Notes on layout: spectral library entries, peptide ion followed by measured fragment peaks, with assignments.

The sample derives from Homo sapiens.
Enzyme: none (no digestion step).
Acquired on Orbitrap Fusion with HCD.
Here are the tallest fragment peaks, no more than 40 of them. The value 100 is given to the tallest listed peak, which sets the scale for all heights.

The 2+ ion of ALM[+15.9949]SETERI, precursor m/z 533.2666
84.081	17	?
86.096	62	imm. L/I
110.071	29	?
129.102	24	?
157.134	62	a2
180.102	8	?
185.128	30	b2
193.108	28	?
212.103	5	?
239.095	8	?
241.112	6	?
269.107	22	?
271.177	6	y2-NH3
288.203	10	y2
309.156	8	?
332.164	10	b3
358.682	7	y6-H2O²⁺
405.210	7	?
409.207	7	y7-CH4SO²⁺
417.246	8	y3
432.200	9	y7-H2O²⁺
441.206	44	y7²⁺
465.739	5	?
467.718	16	b8²⁺
497.747	7	y8²⁺
501.267	9	y4-NH3
518.294	35	y4
524.262	21	parent-H2O²⁺
548.238	6	b5
621.284	18	?
647.336	22	y5
704.321	12	?
716.357	10	y6-H2O
734.367	100	y6
744.352	6	?
790.382	6	?
795.471	14	?
796.475	37	?
817.404	38	y7-CH4SO
881.402	60	y7
Chance of being right: 99%

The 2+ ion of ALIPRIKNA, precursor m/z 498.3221
84.081	6	imm. K-NH3
86.096	88	imm. L/I
87.055	4	imm. N
110.071	4	?
129.102	10	?
157.134	36	a2
170.045	3	?
185.129	29	b2
185.165	8	?
187.071	4	y2-NH3
199.181	3	?
204.098	4	y2
212.140	3	?
213.160	5	?
215.139	13	?
237.135	10	?
253.191	2	?
254.161	8	internal PR
298.213	4	b3
349.719	8	y6²⁺
367.245	3	internal IPR
406.262	8	y7²⁺
453.799	4	b8²⁺
462.312	8	?
462.812	11	?
495.341	6	internal PRIK
592.359	2	?
608.426	3	?
609.384	3	internal PRIKN
610.369	5	?
627.394	7	?
680.417	3	?
681.405	13	y6-NH3
694.436	5	?
698.431	100	y6
765.472	3	?
782.386	12	?
792.545	11	b7
794.490	2	y7-NH3
811.514	23	y7
Chance of being right: 99%

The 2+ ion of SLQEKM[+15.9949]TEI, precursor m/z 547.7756
84.045	14	imm. E-H2O
84.081	8	imm. K-NH3
86.094	5	?
86.097	45	imm. L/I
87.056	5	?
101.072	21	imm. Q
102.056	9	imm. E
129.103	15	?
132.103	26	y1
136.077	5	?
173.121	7	?
173.130	100	a2
197.130	6	?
201.126	24	b2
240.137	5	?
243.137	12	y2-H2O
258.111	5	internal QE
329.186	9	b3
369.181	4	?
438.716	9	y7-H2O²⁺
447.721	25	y7²⁺
452.220	4	?
458.230	6	b4
468.235	5	?
473.226	16	b8-H2O²⁺
482.232	45	b8²⁺
506.234	4	internal EKM[+15.9949]T
538.775	23	parent-H2O²⁺
617.269	6	?
637.330	10	y5
733.365	4	b6
745.327	5	?
746.312	5	?
763.338	7	?
766.374	17	y6
834.412	13	b7
876.424	7	y7-H2O
877.410	10	y7-NH3
894.434	22	y7
963.457	29	b8
Chance of being right: 99%

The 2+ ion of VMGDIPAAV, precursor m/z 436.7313
74.060	6	?
86.096	32	imm. L/I
104.053	12	imm. M
118.086	100	y1
141.102	15	internal PA-CO
143.118	11	?
155.118	26	?
157.134	11	?
169.097	34	internal PA
185.129	7	?
189.123	45	y2
203.121	31	a2
219.134	13	?
231.116	17	b2
240.134	22	internal PAA
268.166	7	?
286.140	6	internal GDI
304.096	26	internal MGD
307.155	8	?
311.208	5	?
339.203	9	y4-H2O
342.673	8	?
357.213	40	y4
378.192	20	?
385.209	7	?
389.186	12	?
403.165	21	b4
417.181	12	internal MGDI
429.181	5	?
488.254	17	a5
516.249	35	b5
553.245	5	?
571.255	11	?
579.361	7	?
596.286	6	?
613.302	5	b6
624.280	6	?
642.291	13	?
684.338	51	b7
755.375	55	b8
Chance of being right: 99%

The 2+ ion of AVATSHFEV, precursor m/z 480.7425
86.096	7	?
87.818	3	?
110.071	25	imm. H
118.086	10	y1
120.081	4	imm. F
136.087	3	?
143.118	100	a2
171.113	53	b2
197.103	6	internal SH-CO
225.098	8	internal SH
229.118	3	y2-H2O
242.150	7	b3
257.140	4	internal HF-CO
277.118	3	internal FE
285.135	7	internal HF
326.146	5	internal TSH
351.177	4	?
365.723	3	?
366.225	4	?
369.188	8	?
372.167	4	internal SHF
379.173	5	?
395.690	4	y7²⁺
396.166	3	?
397.183	10	internal ATSH
422.204	5	b8²⁺
430.746	6	?
445.222	3	y8²⁺
471.738	13	parent-H2O²⁺
473.215	3	internal TSHF
516.256	7	?
531.256	6	y4
544.252	12	?
602.257	3	?
618.288	8	y5
673.293	13	?
719.335	16	y6
772.361	8	y7-H2O
790.372	87	y7
843.398	13	b8
Chance of being right: 99%